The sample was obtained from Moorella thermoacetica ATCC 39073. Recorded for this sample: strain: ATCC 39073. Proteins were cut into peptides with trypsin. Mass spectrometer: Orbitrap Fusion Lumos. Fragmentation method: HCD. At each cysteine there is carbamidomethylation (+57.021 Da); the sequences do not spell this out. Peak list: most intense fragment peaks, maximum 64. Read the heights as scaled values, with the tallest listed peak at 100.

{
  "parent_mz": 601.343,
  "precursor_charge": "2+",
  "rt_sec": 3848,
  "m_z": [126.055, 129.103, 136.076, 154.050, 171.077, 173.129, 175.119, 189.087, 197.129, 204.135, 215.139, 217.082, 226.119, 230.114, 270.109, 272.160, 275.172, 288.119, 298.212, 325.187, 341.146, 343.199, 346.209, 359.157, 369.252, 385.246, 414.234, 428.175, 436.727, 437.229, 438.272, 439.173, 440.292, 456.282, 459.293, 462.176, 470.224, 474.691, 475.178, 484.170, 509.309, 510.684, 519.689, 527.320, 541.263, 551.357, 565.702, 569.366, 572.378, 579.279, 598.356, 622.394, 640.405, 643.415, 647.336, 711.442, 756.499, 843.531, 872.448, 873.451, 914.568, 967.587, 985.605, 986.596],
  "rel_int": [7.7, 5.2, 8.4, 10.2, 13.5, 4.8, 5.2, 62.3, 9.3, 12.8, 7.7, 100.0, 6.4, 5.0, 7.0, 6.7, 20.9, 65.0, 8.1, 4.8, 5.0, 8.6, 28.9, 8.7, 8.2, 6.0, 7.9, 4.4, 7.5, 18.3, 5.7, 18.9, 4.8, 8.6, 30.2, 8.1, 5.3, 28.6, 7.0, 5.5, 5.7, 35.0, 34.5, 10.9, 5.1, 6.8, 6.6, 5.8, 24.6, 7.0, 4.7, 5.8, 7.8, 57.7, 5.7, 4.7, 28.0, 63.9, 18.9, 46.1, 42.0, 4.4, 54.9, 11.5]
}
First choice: SEAASLAILAAGK
ID confidence: very high, 99%
Modified residues: none
Elemental formula: C52H92N14O18
Intensity explained: 62%
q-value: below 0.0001
Measured neutral mass: 1200.671 Da
Residues the ladder does not order: S1-E2, G12-K13
Explained peaks: 129.103 (y1-H2O+); 189.087 (a2+); 204.135 (y2+); 217.082 (b2+); 230.114 (internal AAS); 270.109 (b3-H2O+); 272.160 (internal ASL); 275.172 (y3+); 288.119 (b3+); 298.212 (internal LAI); 341.146 (b4-H2O+); 343.199 (internal AASL); 346.209 (y4+); 359.157 (b4+); 369.252 (internal AILA); 385.246 (internal SLAI); 428.175 (b5-H2O+); 459.293 (y5+); 541.263 (b6-H2O+); 572.378 (y6+); 643.415 (y7+); 756.499 (y8+); 843.531 (y9+); 914.568 (y10+); 967.587 (y11-H2O+); 985.605 (y11+)